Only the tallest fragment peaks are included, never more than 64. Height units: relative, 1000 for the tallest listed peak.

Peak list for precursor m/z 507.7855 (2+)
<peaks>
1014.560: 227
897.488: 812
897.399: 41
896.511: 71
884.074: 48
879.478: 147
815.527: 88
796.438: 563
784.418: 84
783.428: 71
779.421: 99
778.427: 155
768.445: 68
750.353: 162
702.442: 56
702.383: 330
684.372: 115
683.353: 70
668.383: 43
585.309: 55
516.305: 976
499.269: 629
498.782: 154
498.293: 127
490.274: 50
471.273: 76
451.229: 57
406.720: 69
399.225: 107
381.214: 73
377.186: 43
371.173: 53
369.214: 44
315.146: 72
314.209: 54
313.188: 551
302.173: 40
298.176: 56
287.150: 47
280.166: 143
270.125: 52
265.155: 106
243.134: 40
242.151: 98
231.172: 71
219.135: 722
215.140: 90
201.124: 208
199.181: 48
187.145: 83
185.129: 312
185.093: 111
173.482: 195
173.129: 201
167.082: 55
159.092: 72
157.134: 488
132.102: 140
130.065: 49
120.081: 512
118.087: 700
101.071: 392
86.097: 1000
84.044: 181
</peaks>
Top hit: ALQWPSLTV, secure
Molecular formula: C48H75N11O13
Calculated monoisotopic mass: 1013.5546 Da
Precursor error: +1.8 ppm
Bond coverage: 6 of 8
Protein's organism: Homo sapiens
Precursor neutral mass: 1013.556 Da
Order not fixed by the main ion series: A1-L2, P5-S6
Ion assignments: 84.044 [imm Q-NH3], 86.097 [imm L/I], 101.071 [imm Q], 118.087 [y1], 157.134 [a2], 159.092 [imm W], 167.082 [int PS-H2O], 185.093 [int PS], 185.129 [b2], 187.145 [int LT-CO], 201.124 [y2-H2O], 215.140 [int LT], 219.135 [y2], 242.151 [int LQ], 280.166 [int PSL-H2O], 287.150 [int QW-CO], 298.176 [int PSL], 302.173 [int SLT], 313.188 [b3], 314.209 [y3-H2O], 315.146 [int QW], 371.173 [int WPS], 399.225 [int PSLT], 471.273 [a4], 498.293 [y5-H2O], 498.782 [precursor-H2O²⁺], 499.269 [b4], 516.305 [y5], 683.353 [b6], 684.372 [y6-H2O], 702.383 [y6], 768.445 [a7], 778.427 [b7-H2O], 796.438 [b7], 879.478 [b8-H2O], 897.488 [b8], 1014.560 [precursor]

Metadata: Organism of origin: Homo sapiens. Recorded for this sample: run type: fraction series; strain: SK-N-MC expressing HLA-A*02:01; material: cells; health: Ewing sarcoma; treatment: untreated; extract: HLA class I peptides (bb7.2 immunoprecipitation); fraction: 4. Digestion enzyme: none used. Tandem mass spectra were obtained on Orbitrap Fusion.